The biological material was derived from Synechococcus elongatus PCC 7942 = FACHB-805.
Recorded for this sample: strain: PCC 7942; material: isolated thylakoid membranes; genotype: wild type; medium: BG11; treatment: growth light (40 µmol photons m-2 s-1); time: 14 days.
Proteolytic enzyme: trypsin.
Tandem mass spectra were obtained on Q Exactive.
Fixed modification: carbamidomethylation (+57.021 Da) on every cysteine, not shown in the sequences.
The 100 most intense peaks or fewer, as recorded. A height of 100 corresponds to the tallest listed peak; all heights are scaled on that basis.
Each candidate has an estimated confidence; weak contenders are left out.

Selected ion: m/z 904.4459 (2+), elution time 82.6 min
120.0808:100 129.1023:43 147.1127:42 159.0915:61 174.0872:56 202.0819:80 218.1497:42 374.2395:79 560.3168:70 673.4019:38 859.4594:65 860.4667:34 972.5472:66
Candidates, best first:
1) NSDGSFDLIADLWGVAK [0.99]
Modifications: none
Protein: DUF1257 domain-containing protein (Synpcc7942_0418, Q31R69)
Order not fixed by the main ion series: N1-S2, D3-L8, A10-D11, G14-V15
Interpreted peaks: 120.0808 Imm-F | 129.1023 y1-18 | 147.1127 y1 | 159.0915 Imm-W | 174.0872 a2 | 202.0819 b2 | 218.1497 y2 | 374.2395 y4 | 560.3168 y5 | 673.4019 y6 | 859.4594 y8 | 860.4667 y8 isotope | 972.5472 y9